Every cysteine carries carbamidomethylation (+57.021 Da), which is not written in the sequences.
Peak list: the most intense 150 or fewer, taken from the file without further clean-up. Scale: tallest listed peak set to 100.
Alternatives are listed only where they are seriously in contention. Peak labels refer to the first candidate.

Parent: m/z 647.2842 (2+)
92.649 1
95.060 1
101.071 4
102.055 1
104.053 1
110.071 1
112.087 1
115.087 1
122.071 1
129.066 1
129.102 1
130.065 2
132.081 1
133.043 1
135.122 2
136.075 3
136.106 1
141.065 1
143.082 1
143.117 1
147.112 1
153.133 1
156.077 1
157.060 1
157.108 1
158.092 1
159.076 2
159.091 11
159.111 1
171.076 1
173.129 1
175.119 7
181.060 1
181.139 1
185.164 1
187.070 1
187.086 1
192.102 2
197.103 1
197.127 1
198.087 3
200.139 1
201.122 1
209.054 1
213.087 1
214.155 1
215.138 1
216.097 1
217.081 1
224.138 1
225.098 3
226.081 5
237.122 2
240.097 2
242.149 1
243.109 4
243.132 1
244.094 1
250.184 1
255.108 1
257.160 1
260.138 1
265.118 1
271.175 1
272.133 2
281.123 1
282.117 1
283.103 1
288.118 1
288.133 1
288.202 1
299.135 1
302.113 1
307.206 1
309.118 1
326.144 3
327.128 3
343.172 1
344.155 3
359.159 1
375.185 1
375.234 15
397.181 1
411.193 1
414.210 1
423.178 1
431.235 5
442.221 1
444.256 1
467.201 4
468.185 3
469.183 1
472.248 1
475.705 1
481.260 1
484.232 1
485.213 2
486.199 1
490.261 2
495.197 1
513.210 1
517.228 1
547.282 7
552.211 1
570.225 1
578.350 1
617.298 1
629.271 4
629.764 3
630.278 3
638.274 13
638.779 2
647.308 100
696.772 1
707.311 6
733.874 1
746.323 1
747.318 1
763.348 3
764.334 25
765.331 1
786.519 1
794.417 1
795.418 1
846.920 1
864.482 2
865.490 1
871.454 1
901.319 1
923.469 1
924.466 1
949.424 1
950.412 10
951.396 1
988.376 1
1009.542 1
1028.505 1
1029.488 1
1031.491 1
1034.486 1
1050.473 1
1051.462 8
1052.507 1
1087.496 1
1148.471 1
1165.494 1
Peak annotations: a1+ 101.071, imm(R-NH3) 112.087, imm(C(cam)) 133.043, y1-H2O+ 157.108, y1-NH3+ 158.092, imm(W) 159.091, int. SL-CO 173.129, y1+ 175.119, int. NT-H2O 198.087, int. SL 201.122, int. NT 216.097, b2-H2O+ 225.098, b2-NH3+ 226.081, b2+ 243.109, int. TW-CO 260.138, y2-NH3+ 271.175, int. TW 288.133, y2+ 288.202, b3-H2O+ 326.144, b3-NH3+ 327.128, b3+ 344.155, y3+ 375.234, y8-NH3++ 467.201, y4-H2O+ 472.248, y8++ 475.705, y4+ 490.261, b4-NH3+ 513.210, y9-H2O++ 517.228, y5+ 547.282, b5-NH3+ 570.225, p-H2O++ 638.274, p-H2O++ isotope 638.779, y6+ 707.311, y7-H2O+ 746.323, y7+ 764.334, y7+ isotope 765.331, b8-H2O+ 901.319, y8+ 950.412, y9+ 1051.462, y10-NH3+ 1148.471, y10+ 1165.494
Candidate peptides:
#1 QNTWGCGN[Deamidated]SLR: 0.99
Mods: deamidation on N8 | Elemental formula: C52H80N18O19S | Calculated monoisotopic mass: 1292.5568 Da | Intensity explained: 45% | From protein: Prelamin-A/C (LMNA, P02545) | Measured neutral mass: 1292.554 Da

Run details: Species of origin: Homo sapiens. Sample conditions: strain: HCA2-hTert; material: primary fibroblasts; genotype: ATG7 knockout; treatment: heavy SILAC labeling (13C6 Arg, 13C6 Lys); time: 4 days of labeling; medium: SILAC MEM with 15% dialyzed FBS; setting: confluent quiescent culture. Fragmentation mode: HCD.